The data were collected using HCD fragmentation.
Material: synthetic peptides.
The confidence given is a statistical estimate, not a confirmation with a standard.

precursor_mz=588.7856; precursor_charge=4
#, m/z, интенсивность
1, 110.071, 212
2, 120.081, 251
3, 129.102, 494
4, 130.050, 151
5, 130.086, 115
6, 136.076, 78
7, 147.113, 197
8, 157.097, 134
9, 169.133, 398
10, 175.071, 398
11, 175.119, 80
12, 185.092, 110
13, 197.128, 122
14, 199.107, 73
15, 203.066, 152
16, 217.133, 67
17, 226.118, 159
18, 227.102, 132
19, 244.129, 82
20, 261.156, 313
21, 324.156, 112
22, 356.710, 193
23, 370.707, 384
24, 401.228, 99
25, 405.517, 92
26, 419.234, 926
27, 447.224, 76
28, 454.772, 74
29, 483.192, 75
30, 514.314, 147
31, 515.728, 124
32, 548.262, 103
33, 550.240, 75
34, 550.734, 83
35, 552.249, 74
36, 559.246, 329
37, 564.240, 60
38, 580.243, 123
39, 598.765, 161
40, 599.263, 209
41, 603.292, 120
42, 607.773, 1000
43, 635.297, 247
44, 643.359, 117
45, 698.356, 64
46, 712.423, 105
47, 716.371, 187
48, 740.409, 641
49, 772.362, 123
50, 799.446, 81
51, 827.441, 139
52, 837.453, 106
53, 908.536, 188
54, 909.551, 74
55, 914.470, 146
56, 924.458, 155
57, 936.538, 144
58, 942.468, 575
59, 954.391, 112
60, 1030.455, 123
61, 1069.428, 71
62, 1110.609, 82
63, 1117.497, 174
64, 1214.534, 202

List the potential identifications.
* DSPFRLPEPVPSGSNHSTGENK (0.99)

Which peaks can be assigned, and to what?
[(147.113, "y1"), (261.156, "y2"), (447.224, "y4"), (548.262, "y5"), (635.297, "y6"), (772.362, "y7"), (1030.455, "y10"), (515.728, "y10++"), (1117.497, "y11"), (559.246, "y11++"), (1214.534, "y12"), (607.773, "y12++"), (405.517, "y12+++"), (203.066, "b2"), (603.292, "b5"), (716.371, "b6"), (942.468, "b8"), (129.102, "y1-H2O"), (130.086, "y1-NH3"), (244.129, "y2-NH3"), (550.240, "y11-H2O++"), (550.734, "y11-NH3++"), (598.765, "y12-H2O++"), (599.263, "y12-NH3++"), (698.356, "b6-H2O"), (924.458, "b8-H2O"), (175.071, "a2"), (914.470, "a8"), (157.097, "internal SP-CO"), (169.133, "internal PV-CO"), (185.092, "internal SP"), (197.128, "internal PV"), (199.107, "internal PE-CO"), (227.102, "internal PE"), (324.156, "internal PEP"), (401.228, "internal PFR"), (514.314, "internal PFRL"), (580.243, "internal PSGSNH"), (740.409, "internal PFRLPE"), (110.071, "H immonium"), (120.081, "F immonium")]

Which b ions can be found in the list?
b2, b5, b6 and b8.